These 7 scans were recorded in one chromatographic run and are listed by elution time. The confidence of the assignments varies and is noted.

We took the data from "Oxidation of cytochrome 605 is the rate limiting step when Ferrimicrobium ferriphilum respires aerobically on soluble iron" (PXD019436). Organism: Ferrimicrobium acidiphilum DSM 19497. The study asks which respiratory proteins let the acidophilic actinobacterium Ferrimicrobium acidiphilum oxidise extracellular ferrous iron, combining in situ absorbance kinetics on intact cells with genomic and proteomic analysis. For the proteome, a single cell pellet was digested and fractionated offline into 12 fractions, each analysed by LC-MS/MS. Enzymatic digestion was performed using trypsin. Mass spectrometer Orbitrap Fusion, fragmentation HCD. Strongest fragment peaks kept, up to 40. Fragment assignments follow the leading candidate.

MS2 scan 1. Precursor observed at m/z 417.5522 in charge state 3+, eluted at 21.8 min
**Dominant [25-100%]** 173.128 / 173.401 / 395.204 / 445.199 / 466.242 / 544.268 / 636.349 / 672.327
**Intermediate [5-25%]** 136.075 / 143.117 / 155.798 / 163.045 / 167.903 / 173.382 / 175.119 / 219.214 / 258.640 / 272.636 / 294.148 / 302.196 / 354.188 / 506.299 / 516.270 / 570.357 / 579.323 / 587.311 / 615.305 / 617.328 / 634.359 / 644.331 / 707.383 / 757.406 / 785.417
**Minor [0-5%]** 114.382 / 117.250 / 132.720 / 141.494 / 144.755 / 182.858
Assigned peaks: 175.119 = y1 +R | 395.204 = y3 +GY | 466.242 = y4 +A | 579.323 = y5 +L | 636.349 = y6 +G | 707.383 = y7 +A | 445.199 = b4 | 544.268 = b5 +V | 272.636 = b5^2 | 615.305 = b6 +A | 672.327 = b7 +G | 785.417 = b8 +L | 516.270 = a5 | 587.311 = a6 | 644.331 = a7 | 136.075 = imm Y
Candidate: RAGC(+57.02)VAGLAGYR
Confidence in the match: confident, 99%
Modified residues: carbamidomethylation on C4 | Molecular formula: C52H87N19O15S | Bonds covered: 7 of 11 | Organism: Ferrimicrobium acidiphilum | Neutral mass: 1249.635 Da

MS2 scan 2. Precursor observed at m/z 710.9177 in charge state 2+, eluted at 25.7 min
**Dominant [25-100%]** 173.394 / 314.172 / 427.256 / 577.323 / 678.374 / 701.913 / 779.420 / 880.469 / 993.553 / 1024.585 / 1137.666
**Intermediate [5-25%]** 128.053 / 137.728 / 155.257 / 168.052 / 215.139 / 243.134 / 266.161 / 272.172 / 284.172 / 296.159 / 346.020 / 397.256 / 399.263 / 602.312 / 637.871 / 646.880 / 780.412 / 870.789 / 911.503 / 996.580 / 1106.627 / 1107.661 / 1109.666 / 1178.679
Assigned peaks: 284.172 = y2 +HK | 397.256 = y3 +I | 911.503 = b9 | 1024.585 = b10 +I | 1137.666 = b11 +I | 637.871 = b12^2 +H | 266.161 = y2-18 | 1109.666 = a11 | 701.913 = precursor-18^2
Candidate: LGRDEVGLAIIHK
Confidence in the match: fairly confident, 90%
Modified residues: none | Molecular formula: C63H109N19O18 | Bonds covered: 4 of 12 | Organism: Ferrimicrobium acidiphilum | Neutral mass: 1419.821 Da

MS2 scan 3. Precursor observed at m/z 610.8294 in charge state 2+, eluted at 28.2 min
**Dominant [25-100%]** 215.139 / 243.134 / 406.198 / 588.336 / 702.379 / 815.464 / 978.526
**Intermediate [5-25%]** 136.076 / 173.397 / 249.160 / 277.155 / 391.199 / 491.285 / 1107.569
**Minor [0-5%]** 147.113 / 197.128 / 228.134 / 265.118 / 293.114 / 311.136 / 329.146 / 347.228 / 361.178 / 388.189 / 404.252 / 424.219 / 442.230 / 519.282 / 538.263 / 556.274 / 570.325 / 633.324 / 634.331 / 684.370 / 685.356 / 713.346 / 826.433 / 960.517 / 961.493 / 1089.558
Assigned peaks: 147.113 = y1 +K | 347.228 = y3 +SI | 404.252 = y4 +G | 491.285 = y5 +S | 588.336 = y6 +P | 702.379 = y7 +N | 815.464 = y8 +L | 978.526 = y9 +Y | 1107.569 = y10 +E | 243.134 = b2 +LE | 406.198 = b3 +Y | 519.282 = b4 +L | 633.324 = b5 +N | 570.325 = y6-18 | 684.370 = y7-18 | 685.356 = y7-17 | 960.517 = y9-18 | 961.493 = y9-17 | 1089.558 = y10-18 | 388.189 = b3-18 | 713.346 = b6-17 | 215.139 = a2 | 228.134 = internal-LN | 249.160 = internal-YL-28 | 265.118 = internal-EY-28 | 277.155 = internal-YL | 293.114 = internal-EY | 329.146 = internal-PSGS | 391.199 = internal-YLN | 442.230 = internal-PSGSI | 136.076 = imm Y
Candidate: LEYLNPSGSIK
Confidence in the match: confident, 99%
Modified residues: none | Molecular formula: C55H89N13O18 | Bonds covered: 9 of 10 | Organism: Ferrimicrobium acidiphilum | Neutral mass: 1219.644 Da

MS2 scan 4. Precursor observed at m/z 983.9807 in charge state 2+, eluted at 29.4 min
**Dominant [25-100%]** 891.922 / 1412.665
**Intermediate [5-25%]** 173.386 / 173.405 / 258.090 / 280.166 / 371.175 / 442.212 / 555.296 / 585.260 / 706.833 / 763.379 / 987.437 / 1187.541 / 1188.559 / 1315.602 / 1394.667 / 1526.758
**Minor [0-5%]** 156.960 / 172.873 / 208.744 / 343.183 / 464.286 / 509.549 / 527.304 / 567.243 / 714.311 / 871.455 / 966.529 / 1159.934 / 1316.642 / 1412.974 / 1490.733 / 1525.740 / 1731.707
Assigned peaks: 585.260 = y5 | 714.311 = y6 +E | 987.437 = y9 +SSV | 1187.541 = y11 +SL | 1315.602 = y13 +GA | 1412.665 = y14 +P | 706.833 = y14^2 | 1525.740 = y15 +L | 763.379 = y15^2 | 891.922 = y17^2 +PC(+57.02) | 442.212 = b4 | 555.296 = b5 +L | 567.243 = y5-18 | 1394.667 = y14-18 | 527.304 = a5 | 258.090 = internal-PC(+57.02) | 371.175 = internal-PC(+57.02)L
Candidate: IAPC(+57.02)LPGASLSSVEGDEHK
Confidence in the match: fairly confident, 90%
Modified residues: carbamidomethylation on C4 | Molecular formula: C83H135N23O30S | Bonds covered: 8 of 18 | Organism: Ferrimicrobium acidiphilum | Neutral mass: 1965.947 Da

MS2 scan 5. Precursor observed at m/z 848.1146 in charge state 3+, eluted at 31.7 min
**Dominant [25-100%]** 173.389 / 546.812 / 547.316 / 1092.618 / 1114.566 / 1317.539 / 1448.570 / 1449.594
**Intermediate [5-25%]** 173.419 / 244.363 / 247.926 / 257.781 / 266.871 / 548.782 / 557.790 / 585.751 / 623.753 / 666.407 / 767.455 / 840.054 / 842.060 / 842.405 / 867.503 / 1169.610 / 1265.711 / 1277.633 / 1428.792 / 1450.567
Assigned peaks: 1114.566 = y10 | 557.790 = y10^2 | 1277.633 = y11 +Y | 867.503 = b8 | 1265.711 = b12 | 1428.792 = b13 +Y | 548.782 = y10-18^2
Candidate: LGETPQKLPSTLYPDSEEPITVK
Confidence in the match: tentative, 60%
Neutral mass: 2541.322 Da

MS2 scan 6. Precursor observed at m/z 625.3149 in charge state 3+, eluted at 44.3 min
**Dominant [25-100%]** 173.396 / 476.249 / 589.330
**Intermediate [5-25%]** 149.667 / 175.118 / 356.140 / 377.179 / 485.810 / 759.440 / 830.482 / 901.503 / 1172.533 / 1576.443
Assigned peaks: 175.118 = y1 +R | 377.179 = y3 +SD | 476.249 = y4 +V | 589.330 = y5 +L | 759.440 = y7 +GL | 830.482 = y8 +A | 901.503 = y9 +A | 1172.533 = b12
Candidate: SDAAWAELEAAGLLVSDR
Confidence in the match: fairly confident, 90%
Modified residues: none | Molecular formula: C81H128N22O29 | Bonds covered: 8 of 17 | Organism: Ferrimicrobium acidiphilum | Neutral mass: 1872.923 Da

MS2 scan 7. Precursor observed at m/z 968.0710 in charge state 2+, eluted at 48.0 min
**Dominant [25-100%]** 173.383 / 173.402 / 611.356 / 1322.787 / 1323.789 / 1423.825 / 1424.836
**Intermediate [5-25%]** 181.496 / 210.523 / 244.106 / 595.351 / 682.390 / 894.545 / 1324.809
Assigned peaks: 611.356 = y7 | 682.390 = y8 +A | 894.545 = y10 +VL | 1322.787 = y14 | 1423.825 = y15 +T | 1324.809 = b13 | 595.351 = b6-18 | 1323.789 = y14 isotope | 1424.836 = y15 isotope
Candidate: IIDGLTPFALVLAGPPGVGK
Confidence in the match: fairly confident, 90%
Modified residues: none | Molecular formula: C92H151N21O24 | Bonds covered: 5 of 19 | Organism: Ferrimicrobium acidiphilum | Neutral mass: 1934.127 Da